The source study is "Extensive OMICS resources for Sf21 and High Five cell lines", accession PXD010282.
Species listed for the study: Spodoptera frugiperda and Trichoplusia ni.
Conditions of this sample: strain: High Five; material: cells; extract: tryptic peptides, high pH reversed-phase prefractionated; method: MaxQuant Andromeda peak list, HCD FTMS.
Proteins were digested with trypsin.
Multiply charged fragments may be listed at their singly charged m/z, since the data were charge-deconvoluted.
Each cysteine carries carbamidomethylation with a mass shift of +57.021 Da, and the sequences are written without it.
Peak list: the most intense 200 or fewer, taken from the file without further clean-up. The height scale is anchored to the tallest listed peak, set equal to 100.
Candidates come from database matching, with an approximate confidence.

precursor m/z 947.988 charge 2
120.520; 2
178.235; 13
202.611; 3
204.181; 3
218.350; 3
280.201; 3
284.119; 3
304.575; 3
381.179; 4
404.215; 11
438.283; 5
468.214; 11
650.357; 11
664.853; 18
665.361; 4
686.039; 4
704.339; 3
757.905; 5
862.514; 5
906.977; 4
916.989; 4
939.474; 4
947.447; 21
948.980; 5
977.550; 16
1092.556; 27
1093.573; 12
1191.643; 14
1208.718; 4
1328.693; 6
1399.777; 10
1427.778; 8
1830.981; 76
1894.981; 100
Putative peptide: APIRPDLVN(deam)DVHVSM(ox)SK
ID confidence: almost certain, 99%
Mods: deamidation on N9 and oxidation on M15
Formula: C81H135N23O27S
Calculated mass: 1893.9618 Da
Explained intensity: 61%
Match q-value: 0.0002
Assignments:
mz,ion
381.179,y(3) +M(ox)SK
468.214,y(4) +S
704.339,y(6) +HV
438.283,b(4)
650.357,b(6) +PD
862.514,b(8) +LV
977.550,b(9) +N(deam)
1092.556,b(10) +D
1191.643,b(11) +V
1328.693,b(12) +H
664.853,b(12)++
1427.778,b(13) +V
757.905,b(14)++ +S
404.215,y(4)-CH4SO
1399.777,a(13)
939.474,p-NH3++
1894.981,p